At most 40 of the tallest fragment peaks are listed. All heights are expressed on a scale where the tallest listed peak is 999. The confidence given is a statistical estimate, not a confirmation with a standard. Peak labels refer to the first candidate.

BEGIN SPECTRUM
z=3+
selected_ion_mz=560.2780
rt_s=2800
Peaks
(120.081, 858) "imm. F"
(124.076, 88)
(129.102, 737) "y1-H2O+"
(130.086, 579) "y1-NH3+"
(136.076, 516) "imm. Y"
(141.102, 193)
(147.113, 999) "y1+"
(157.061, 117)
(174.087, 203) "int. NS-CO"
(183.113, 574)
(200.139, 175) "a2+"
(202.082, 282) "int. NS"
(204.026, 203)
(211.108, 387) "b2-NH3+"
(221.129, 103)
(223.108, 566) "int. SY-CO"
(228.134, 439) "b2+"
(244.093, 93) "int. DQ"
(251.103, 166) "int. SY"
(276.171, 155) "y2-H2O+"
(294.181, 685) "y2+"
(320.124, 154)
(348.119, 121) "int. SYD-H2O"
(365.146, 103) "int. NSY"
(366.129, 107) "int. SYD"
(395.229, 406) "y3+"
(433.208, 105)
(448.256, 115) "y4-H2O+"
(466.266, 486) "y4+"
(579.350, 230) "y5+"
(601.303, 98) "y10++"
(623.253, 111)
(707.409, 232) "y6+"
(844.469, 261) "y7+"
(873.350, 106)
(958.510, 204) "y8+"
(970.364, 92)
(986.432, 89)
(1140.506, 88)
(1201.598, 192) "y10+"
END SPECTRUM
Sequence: INSYDQNHQIATFK
Chance of being right: 99%
Molecular formula: C74H111N21O24
Monoisotopic mass: 1677.8111 Da
Error: +0.6 ppm
Explained intensity: 82%
Bonds covered: 10 of 13
Residues the ladder does not order: I1-N2, S3-Y4, D5-Q6

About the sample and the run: The digesting enzyme was trypsin. Instrument of acquisition: Q Exactive.